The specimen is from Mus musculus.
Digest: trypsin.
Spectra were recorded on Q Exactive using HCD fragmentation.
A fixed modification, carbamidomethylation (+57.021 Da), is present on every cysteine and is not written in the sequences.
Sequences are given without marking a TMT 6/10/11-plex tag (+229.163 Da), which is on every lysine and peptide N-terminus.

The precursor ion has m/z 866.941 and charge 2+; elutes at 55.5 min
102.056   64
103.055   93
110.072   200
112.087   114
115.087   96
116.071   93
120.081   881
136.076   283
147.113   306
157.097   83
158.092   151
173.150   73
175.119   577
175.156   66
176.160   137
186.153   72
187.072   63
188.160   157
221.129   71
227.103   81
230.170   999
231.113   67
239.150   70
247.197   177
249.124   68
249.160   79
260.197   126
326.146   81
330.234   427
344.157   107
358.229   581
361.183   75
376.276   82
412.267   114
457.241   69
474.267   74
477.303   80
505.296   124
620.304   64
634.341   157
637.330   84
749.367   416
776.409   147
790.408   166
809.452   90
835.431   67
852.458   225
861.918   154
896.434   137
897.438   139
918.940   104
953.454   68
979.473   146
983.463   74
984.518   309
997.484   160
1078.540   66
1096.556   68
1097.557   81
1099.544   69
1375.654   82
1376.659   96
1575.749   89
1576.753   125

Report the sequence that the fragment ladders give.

Precursor m/z 866.941 at 2+ works out to 1731.867 Da neutral mass.

From the C-terminus, the y series, with water plus one proton (19.018) as its origin:
y1 175.119: +156.101 = R
y(n) 361.183: +186.064 = a gap consistent with W, or A + D, or E + G
y(n) 474.267: +113.084 = L/I
y(n) 637.330: +163.063 = Y
y(n) 984.518: +347.188 = a gap that this step does not resolve
y(n) 1099.544: +115.026 = D
y(n) 1375.654: +276.110 = a gap consistent with E + F
From the last y ion to the whole peptide (MH+): 357.22 = Q with the terminal +229.16

b ladder as read from the N-terminus, with a proton (1.007) as the base:
b1 358.229: +357.222 = Q with the terminal +229.16
b2 505.296: +147.067 = F
b3 634.341: +129.045 = E
b4 749.367: +115.026 = D
b5 896.434: +147.067 = F
b6 997.484: +101.050 = T
b7 1096.556: +99.072 = V

That gives QFEDFTVYL[gap 186.064]R; these steps do not settle the rest. Mass does not tell L from I, so L stands for either.

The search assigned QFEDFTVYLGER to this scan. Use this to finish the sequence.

186.064 = GE (calculated 186.064)
Calculated mass 1731.867 Da; observed 1731.867 Da.

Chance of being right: 0.99
Peak assignments: y1 at 175.119, y3 at 361.183, y4 at 474.267, y5 at 637.330, y8 at 984.518, y9 at 1099.544, y11 at 1375.654, b1 at 358.229, b2 at 505.296, b3 at 634.341, b4 at 749.367, b5 at 896.434, b6 at 997.484, b7 at 1096.556, y1-NH3 at 158.092, y3-NH3 at 344.157, y4-NH3 at 457.241, y5-NH3 at 620.304, b6-H2O at 979.473, b7-H2O at 1078.540, a1 at 330.234, a2 at 477.303, int GE at 187.072, int FT-CO at 221.129, int FT-H2O at 231.113, int FT at 249.124, imm E at 102.056, imm R-NH3 at 112.087, imm F at 120.081, imm Y at 136.076, intact tag at 230.170, b5+i at 897.438, b7+i at 1097.557, y11+i at 1376.659